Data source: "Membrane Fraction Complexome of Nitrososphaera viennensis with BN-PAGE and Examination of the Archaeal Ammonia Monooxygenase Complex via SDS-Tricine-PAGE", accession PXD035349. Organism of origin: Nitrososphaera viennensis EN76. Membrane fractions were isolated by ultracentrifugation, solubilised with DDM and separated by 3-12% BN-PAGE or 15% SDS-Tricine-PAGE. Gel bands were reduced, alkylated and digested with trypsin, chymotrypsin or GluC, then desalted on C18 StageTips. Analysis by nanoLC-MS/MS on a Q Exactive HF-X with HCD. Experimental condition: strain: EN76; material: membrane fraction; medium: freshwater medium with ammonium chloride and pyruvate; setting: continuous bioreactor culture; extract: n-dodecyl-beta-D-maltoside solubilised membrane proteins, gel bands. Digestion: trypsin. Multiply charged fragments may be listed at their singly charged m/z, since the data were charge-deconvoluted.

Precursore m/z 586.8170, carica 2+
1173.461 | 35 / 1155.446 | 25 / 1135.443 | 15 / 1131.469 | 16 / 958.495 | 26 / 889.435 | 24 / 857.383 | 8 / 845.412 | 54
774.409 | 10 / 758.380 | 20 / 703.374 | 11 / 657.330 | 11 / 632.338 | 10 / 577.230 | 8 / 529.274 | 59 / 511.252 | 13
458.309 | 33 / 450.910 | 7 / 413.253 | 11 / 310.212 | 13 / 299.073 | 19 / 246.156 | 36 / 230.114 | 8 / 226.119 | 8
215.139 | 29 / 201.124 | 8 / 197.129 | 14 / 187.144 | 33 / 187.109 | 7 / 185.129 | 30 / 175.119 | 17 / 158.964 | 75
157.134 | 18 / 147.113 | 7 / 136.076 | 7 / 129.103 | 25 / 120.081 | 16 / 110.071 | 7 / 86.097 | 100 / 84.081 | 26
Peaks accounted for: 147.11 y1 +K, 632.34 y6, 703.37 y7 +A, 774.41 y8 +A, 889.44 y9 +D, 185.13 b2 +LA, 129.10 y1-H2O, 157.13 a2, 84.08 immonium K-NH3, 86.10 immonium L/I
Best candidate: LAVDAAGNINSK [0.99]
Calculated mass: 1171.6197 Da
Precursor error: -0.2 ppm
Cleavages seen: 6 of 11
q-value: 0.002
From protein: Putative exported polysaccharide deacetylase family protein (NVIE_023870, A0A060HMD9)
Location: 124-135
Measured neutral mass: 1171.619 Da